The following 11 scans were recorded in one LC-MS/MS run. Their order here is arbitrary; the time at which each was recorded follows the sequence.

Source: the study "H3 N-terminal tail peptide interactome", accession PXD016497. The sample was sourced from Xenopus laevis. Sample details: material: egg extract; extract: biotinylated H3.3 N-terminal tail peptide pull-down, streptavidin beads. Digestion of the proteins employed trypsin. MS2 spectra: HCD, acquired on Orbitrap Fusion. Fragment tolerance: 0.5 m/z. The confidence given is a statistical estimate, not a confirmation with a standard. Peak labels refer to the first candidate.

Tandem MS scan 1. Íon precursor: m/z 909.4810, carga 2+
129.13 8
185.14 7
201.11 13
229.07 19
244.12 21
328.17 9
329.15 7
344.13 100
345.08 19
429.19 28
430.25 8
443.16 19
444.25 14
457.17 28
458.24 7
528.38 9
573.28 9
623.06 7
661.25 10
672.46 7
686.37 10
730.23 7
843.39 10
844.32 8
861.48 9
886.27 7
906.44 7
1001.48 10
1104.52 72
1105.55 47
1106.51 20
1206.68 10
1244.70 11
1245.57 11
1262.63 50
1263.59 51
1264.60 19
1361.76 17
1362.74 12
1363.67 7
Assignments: b3 = 344.13, y10 = 1104.52, y12 = 1262.63, y10 isotope = 1105.55, b4 = 457.17, a4 = 429.19, y2 = 244.12, b2 = 229.07, y13 = 1361.76, y4 = 444.25, a2 = 201.11, y13 isotope = 1362.74, y12-H2O = 1244.70, y6 = 686.37, y5 = 573.28, a5 = 528.38, y1-H2O = 129.13, b4 isotope = 458.24, y8 = 906.44, y13-H2O²⁺ = 672.46
Putative IDs:
1) LDDLVGTPTGYIESLPK (confidence 0.99)
tR = 82.4 min

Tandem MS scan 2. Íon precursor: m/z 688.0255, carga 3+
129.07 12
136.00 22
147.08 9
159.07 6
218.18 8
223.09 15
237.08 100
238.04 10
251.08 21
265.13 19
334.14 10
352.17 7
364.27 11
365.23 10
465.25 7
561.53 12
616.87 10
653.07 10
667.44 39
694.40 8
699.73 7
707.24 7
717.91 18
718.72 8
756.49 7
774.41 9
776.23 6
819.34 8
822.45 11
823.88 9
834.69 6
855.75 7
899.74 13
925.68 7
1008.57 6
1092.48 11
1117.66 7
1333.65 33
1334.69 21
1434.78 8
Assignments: a2 = 237.08, y11²⁺ = 667.44, y11 = 1333.65, Y immonium = 136.00, y11 isotope = 1334.69, b2 = 265.13, y12²⁺ = 717.91, y15²⁺ = 899.74, y1-H2O = 129.07, y9²⁺ = 561.53, y7 = 822.45, y3 = 365.23, b3-H2O = 334.14, y1 = 147.08, y13²⁺ = 774.41, y2 = 218.18, y6 = 694.40, y12 = 1434.78, b3 = 352.17, W immonium = 159.07, y8 = 1008.57
Putative IDs:
1) TYSYLTPDLWKETVFAK (confidence 0.99)
tR = 82.6 min

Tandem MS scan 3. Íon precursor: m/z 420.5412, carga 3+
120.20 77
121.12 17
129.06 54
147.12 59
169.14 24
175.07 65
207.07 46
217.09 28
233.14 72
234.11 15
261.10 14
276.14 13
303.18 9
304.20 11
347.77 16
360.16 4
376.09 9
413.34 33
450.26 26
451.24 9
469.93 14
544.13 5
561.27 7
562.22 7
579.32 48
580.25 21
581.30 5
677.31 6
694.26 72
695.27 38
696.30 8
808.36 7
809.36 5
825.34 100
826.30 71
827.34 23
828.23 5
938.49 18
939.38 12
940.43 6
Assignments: y6 = 825.34, F immonium = 120.20, y5 = 694.26, y1 or b2 = 175.07, a2 = 147.12, y4 = 579.32, y5 isotope = 695.27, y6²⁺ = 413.34, y3 = 450.26, y4 isotope = 580.25, y7 = 938.49, y5²⁺ = 347.77, y7²⁺ = 469.93, y6³⁺ = 276.14, b3-H2O = 304.20, y3 isotope = 451.24, y2 = 303.18, y4-H2O = 561.27, y6-NH3 = 808.36, y5-NH3 = 677.31, y6-NH3 isotope = 809.36
Putative IDs:
1) SSFIMDEFKR (confidence 0.99)
tR = 42.6 min

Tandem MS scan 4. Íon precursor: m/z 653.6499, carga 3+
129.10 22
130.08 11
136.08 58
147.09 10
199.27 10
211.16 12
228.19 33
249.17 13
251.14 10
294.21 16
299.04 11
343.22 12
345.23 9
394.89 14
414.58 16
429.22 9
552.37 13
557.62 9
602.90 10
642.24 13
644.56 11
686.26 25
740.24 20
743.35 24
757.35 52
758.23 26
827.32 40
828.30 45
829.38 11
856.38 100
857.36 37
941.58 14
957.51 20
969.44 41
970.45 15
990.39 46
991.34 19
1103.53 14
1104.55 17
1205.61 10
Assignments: b8 = 856.38, Y immonium = 136.08, b7 = 757.35, y8 = 990.39, b9 = 969.44, y7 = 827.32, b8 isotope = 857.36, b7 isotope = 758.23, b6 = 686.26, y1-H2O = 129.10, y6 or b7-NH3 = 740.24, y8 isotope = 991.34, y2 = 294.21, b9 isotope = 970.45, y9 = 1103.53, y9²⁺ or y4 = 552.37, y1 = 147.09, b3 = 345.23
Putative IDs:
1) TSRPEDAVIYSSTEEFK (confidence 0.99)
tR = 41.8 min

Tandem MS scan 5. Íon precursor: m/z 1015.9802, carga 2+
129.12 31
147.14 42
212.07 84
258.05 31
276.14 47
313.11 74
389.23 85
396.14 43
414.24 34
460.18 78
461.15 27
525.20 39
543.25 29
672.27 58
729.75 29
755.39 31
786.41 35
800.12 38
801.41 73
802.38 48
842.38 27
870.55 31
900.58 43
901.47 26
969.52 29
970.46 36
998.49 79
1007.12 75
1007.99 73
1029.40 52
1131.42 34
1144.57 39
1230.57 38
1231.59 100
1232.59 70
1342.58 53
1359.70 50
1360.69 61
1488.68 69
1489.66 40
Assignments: y11 = 1231.59, y3 = 389.23, b2 = 212.07, y4 = 460.18, p-H2O²⁺ = 1007.12, b3 = 313.11, y7 = 801.41, y11 isotope = 1232.59, y13 = 1488.68, b6 = 672.27, y9 = 1029.40, y12 = 1359.70, y7 isotope = 802.38, y2 = 276.14, y8 = 900.58, b4-H2O = 396.14, y1 = 147.14, y13 isotope = 1489.66, y10 = 1144.57, b5-H2O = 525.20, b11 = 1230.57, b4 = 414.24, b10 = 1131.42, y1-H2O = 129.12, b5 = 543.25, y4 isotope = 461.15, y8 isotope = 901.47
Putative IDs:
1) PNTTEEQSDEVNNLALEK (confidence 0.99)
tR = 37.5 min

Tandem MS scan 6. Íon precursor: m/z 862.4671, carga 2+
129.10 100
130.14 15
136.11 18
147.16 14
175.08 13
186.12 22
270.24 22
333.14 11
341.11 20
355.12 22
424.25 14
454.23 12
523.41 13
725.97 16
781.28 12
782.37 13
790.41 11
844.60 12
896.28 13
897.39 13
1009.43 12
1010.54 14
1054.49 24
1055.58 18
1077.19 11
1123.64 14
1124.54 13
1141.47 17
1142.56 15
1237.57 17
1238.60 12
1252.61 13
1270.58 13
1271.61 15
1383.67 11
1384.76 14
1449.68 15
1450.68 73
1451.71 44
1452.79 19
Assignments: a2 = 129.10, y9 = 1054.49, b3 = 270.24, b4 = 341.11, y9 isotope = 1055.58, Y immonium = 136.11, y10 = 1141.47, y10 isotope = 1142.56, y1 = 147.16, y3 = 424.25, y10-H2O = 1123.64, y11 = 1270.58, y4 = 523.41, y11-H2O = 1252.61, b5 = 454.23, y12 = 1383.67
Putative IDs:
1) GVLALESPYTGIVNYK (confidence 0.99)
tR = 76.7 min

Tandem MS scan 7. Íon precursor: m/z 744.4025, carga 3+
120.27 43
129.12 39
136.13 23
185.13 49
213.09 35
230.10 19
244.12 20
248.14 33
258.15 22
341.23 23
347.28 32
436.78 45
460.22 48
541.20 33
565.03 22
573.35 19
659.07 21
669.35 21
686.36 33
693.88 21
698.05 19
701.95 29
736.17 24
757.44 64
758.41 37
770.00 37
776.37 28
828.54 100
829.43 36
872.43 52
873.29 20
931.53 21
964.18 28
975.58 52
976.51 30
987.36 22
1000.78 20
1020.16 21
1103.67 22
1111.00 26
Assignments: y8 = 828.54, y7 = 757.44, y9 = 975.58, a2 = 185.13, y4 = 460.22, y1-H2O = 129.12, y7 isotope = 758.41, y8 isotope = 829.43, b2 = 213.09, b5 = 541.20, y6 = 686.36, y2 = 248.14, y3 = 347.28, y9 isotope = 976.51, b3 = 341.23, y10 = 1103.67, b10²⁺ = 565.03, b6 or y6-NH3 = 669.35, y2-H2O = 230.10, y5 = 573.35
Putative IDs:
1) VLQEAQTDNEQFAALLLVTK (confidence 0.99)
tR = 93.1 min

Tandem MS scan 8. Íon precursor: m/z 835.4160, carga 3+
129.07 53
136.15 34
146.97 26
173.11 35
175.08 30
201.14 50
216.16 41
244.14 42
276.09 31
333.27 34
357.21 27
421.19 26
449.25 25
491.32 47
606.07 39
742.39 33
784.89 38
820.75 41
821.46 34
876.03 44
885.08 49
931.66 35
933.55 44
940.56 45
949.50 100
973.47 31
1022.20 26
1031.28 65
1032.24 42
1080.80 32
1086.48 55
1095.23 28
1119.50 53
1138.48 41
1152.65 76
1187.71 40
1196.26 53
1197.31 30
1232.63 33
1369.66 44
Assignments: y16²⁺ = 949.50, y19²⁺ = 1152.65, y17²⁺ = 1031.28, y20²⁺ = 1196.26, y1-H2O = 129.07, y9 = 1119.50, b2 = 201.14, y15²⁺ = 885.08, y4 = 491.32, y8 = 933.55, y11 = 1369.66, y14²⁺ = 820.75, y5 = 606.07, a2 = 173.11, Y immonium = 136.15, y12²⁺ = 742.39, y10 = 1232.63, y2 = 276.09, y18²⁺ = 1095.23, y1 = 146.97, y17-H2O²⁺ or b9 = 1022.20
Putative IDs:
1) LSDQYEQASIHLWDVLDSKEK (confidence 0.99)
tR = 71.8 min

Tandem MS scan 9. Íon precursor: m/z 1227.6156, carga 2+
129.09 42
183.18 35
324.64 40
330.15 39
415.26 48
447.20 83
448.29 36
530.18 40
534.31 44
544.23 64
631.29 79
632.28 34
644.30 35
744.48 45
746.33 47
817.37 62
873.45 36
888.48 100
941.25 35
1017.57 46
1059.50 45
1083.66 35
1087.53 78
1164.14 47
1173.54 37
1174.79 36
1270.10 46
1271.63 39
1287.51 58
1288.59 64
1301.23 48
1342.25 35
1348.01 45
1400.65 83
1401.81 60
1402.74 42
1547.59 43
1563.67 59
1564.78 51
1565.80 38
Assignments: y9 = 888.48, y4 = 447.20, y14 = 1400.65, y6 = 631.29, b5-H2O = 544.23, y8 = 817.37, y14 isotope = 1401.81, y15 = 1563.67, y13 = 1287.51, y15 isotope = 1564.78, b4 = 415.26, y7 = 746.33, y11 = 1059.50, y1-H2O = 129.09, y11²⁺ = 530.18, y12 = 1173.54, b8-H2O = 873.45, y13²⁺ = 644.30, y6 isotope = 632.28
Putative IDs:
1) LTEAFVTEYLNNGNAADAINSVK (confidence 0.99)
tR = 84.6 min

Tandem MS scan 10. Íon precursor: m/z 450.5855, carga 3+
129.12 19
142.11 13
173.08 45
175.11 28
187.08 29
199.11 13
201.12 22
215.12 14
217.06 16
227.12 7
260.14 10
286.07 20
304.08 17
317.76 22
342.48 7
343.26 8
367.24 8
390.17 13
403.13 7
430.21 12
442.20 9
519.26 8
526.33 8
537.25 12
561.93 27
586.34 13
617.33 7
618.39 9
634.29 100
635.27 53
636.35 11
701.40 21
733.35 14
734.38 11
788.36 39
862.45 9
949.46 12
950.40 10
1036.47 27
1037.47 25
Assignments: y5 = 634.29, y5 isotope = 635.27, a2 = 187.08, y1 = 175.11, y9 = 1036.47, y5²⁺ = 317.76, a3 or y2-NH3 = 286.07, y6 = 733.35, b2 = 215.12, y3 = 390.17, y8 = 949.46, y4 = 537.25, y7 = 862.45, y4-H2O or y9²⁺ = 519.26, y6²⁺ = 367.24
Putative IDs:
1) ITVSSEVPFSKR (confidence 0.99)
tR = 30.3 min

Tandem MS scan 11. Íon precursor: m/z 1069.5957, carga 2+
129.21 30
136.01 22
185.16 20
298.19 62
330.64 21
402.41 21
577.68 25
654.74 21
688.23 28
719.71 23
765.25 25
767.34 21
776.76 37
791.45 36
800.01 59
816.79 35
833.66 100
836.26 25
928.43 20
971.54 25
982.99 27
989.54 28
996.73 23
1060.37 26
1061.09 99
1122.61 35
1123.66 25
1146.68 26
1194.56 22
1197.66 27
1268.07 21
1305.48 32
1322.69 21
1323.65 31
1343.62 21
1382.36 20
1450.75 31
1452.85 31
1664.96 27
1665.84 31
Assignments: b3 = 298.19, y14²⁺ = 800.01, b10 = 1122.61, b15 isotope = 1665.84, b13 = 1450.75, y1-H2O = 129.21, y6 = 688.23, b15 = 1664.96, p-H2O²⁺ = 1060.37, b10 isotope = 1123.66, b18²⁺ = 996.73, b12 = 1322.69, b2 = 185.16, y8-NH3 = 928.43
Putative IDs:
1) ALIIEPSRELAEQTLNNVK (confidence 0.99)
tR = 64.5 min